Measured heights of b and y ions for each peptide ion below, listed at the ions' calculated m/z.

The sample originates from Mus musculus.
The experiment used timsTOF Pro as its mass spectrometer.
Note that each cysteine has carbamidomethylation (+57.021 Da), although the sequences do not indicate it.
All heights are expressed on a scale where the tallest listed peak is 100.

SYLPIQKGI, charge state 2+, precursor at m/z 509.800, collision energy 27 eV
317.218:45 y3, 364.187:34 b3, 445.277:21 y4,
558.361:29 y5, 655.414:100 y6, 702.382:4 b6,
768.498:27 y7

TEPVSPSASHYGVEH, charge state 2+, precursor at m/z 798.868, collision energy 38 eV
328.150:93 b3, 427.219:100 b4, 441.209:27 y4,
514.251:27 b5, 604.273:58 y5, 698.336:97 b7,
828.363:33 y7, 856.405:26 b9, 899.401:84 y8,
986.433:14 y9, 993.464:21 b10, 1083.485:92 y10

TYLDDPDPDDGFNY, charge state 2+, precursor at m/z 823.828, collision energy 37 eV
296.124:20 y2, 378.202:49 b3, 443.193:42 y3,
493.229:42 b4, 608.256:50 b5, 705.309:31 b6,
820.336:100 b7, 827.321:59 y7, 942.348:46 y8,
1032.416:36 b9, 1039.400:43 y9

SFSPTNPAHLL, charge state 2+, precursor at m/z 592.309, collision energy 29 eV
322.140:27 b3, 382.245:34 y3, 419.193:21 b4,
453.282:23 y4, 520.240:15 b5, 550.335:100 y5,
634.283:32 b6, 664.378:26 y6, 731.336:18 b7,
765.425:25 y7, 862.478:76 y8, 939.432:20 b9,
949.510:30 y9

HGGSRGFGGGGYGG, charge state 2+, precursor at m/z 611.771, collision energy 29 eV
296.124:58 y3, 524.210:88 y7, 728.300:38 y9,
756.354:22 b8, 870.397:70 b10, 884.401:72 y10,
927.418:100 b11, 971.433:20 y11, 1028.454:70 y12,
1085.476:68 y13, 1090.481:18 b12

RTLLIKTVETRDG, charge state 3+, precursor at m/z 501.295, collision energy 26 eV
347.167:38 y3, 363.255:47 b6++, 371.240:40 b3,
389.190:34 y7++, 413.779:100 b7++, 448.215:39 y4,
453.238:92 y8++, 463.313:26 b8++, 484.324:38 b4,
509.780:38 y9++, 527.835:34 b9++, 577.258:43 y5,
578.358:12 b10++, 597.408:91 b5, 676.326:58 y6,
725.503:57 b6, 777.374:70 y7, 826.551:39 b7,
905.469:39 y8, 1018.553:5 y9

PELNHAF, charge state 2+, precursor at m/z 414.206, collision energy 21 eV
340.187:41 b3, 374.182:18 y3, 454.230:27 b4,
488.225:45 y4, 591.289:59 b5, 601.309:73 y5,
662.326:31 b6, 730.352:100 y6